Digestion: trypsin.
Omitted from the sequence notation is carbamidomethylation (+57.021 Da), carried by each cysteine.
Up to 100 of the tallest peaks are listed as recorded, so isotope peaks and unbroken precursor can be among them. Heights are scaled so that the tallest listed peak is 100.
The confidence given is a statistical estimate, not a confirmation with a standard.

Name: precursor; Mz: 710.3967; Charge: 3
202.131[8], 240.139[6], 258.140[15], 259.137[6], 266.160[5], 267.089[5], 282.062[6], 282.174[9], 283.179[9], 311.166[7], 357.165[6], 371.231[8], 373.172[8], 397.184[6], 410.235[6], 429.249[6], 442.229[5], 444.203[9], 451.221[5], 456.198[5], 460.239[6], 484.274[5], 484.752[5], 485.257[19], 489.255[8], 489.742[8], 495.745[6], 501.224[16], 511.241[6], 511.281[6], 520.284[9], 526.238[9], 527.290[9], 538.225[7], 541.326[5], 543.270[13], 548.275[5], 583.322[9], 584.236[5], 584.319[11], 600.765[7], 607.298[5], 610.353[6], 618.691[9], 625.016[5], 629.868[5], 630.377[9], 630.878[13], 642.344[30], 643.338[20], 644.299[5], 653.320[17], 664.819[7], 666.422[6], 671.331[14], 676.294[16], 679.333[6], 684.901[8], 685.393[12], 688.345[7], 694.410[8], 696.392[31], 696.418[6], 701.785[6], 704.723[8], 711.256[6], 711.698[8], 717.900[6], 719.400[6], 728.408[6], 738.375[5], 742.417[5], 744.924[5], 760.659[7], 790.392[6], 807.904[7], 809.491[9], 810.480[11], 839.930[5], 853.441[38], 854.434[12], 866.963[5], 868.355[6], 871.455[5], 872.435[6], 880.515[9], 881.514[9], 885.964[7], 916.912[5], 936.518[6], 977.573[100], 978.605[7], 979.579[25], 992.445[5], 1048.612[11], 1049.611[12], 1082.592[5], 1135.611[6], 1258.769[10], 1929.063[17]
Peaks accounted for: 583.32 is y5+, 696.39 is y6+, 809.49 is y7+, 880.52 is y8+, 977.57 is y9+, 1048.61 is y10+, 1258.77 is y12+, 629.87 is y12++, 936.52 is y18++, 1929.06 is y19+, 258.14 is b3+, 371.23 is b4+, 543.27 is b6+, 642.34 is b7+, 871.46 is b9+, 266.16 is y2-H2O+, 684.90 is y13-H2O++, 685.39 is y13-NH3++, 240.14 is b3-H2O+, 410.24 is b5-H2O+, 853.44 is b9-H2O+, 854.43 is b9-NH3+, 1135.61 is b12-NH3+, 704.72 is parent-NH3+++, 373.17 is internal GDVT, 444.20 is internal DVTQ, 881.51 is y8+ M+1, 1049.61 is y10+ M+1
Interpretation: SLGIGDVTQPLAPAIIDALHK
Certainty: confident, 99%
Modified residues: none | Chemical formula: C96H161N25O29 | Calculated monoisotopic mass: 2128.1892 Da | Precursor error: -9.8 ppm | Intensity explained: 43% | Bond coverage: 12 of 20 | Precursor neutral mass: 2128.168 Da | Specificity: one end was not made by the enzyme | Stretches of unproven order: S1-L2, G5-D6, T8-Q9, P10-L11, D17-K21